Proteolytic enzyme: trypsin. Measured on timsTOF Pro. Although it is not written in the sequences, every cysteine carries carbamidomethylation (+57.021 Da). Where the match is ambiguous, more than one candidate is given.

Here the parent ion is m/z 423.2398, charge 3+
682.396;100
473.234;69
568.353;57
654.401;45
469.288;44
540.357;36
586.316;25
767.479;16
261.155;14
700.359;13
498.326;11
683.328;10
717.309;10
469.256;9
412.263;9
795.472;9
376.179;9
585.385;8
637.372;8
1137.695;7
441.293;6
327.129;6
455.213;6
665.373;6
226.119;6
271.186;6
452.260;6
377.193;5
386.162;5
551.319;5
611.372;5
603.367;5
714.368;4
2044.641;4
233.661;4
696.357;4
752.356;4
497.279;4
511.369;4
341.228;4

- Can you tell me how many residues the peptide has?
  Residues: 12.

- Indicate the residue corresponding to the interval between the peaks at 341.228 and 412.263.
  The spacing of 71.035 matches alanine (A), whose residue mass is 71.037.

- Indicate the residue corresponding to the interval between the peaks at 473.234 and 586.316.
  Gap: 113.082 | Match: leucine or isoleucine (L/I) | Residue mass: 113.084

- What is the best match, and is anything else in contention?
  ARIAGVNIPDNK (prob. 99%)

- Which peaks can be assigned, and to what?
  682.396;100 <b7>
473.234;69 <y4>
568.353;57 <b6>
654.401;45 <a7>
469.288;44 <b5>
540.357;36 <a6>
586.316;25 <y5>
767.479;16 <none>
261.155;14 <y2>
700.359;13 <y6>
498.326;11 <none>
683.328;10 <y6-NH3>
717.309;10 <none>
469.256;9 <none>
412.263;9 <b4>
795.472;9 <b8>
376.179;9 <y3>
585.385;8 <none>
637.372;8 <none>
1137.695;7 <none>
441.293;6 <a5>
327.129;6 <internal PDN>
455.213;6 <none>
665.373;6 <b7-NH3>
226.119;6 <none>
271.186;6 <none>
452.260;6 <b5-NH3>
377.193;5 <none>
386.162;5 <none>
551.319;5 <b6-NH3>
611.372;5 <none>
603.367;5 <none>
714.368;4 <none>
2044.641;4 <none>
233.661;4 <none>
696.357;4 <none>
752.356;4 <none>
497.279;4 <none>
511.369;4 <none>
341.228;4 <b3>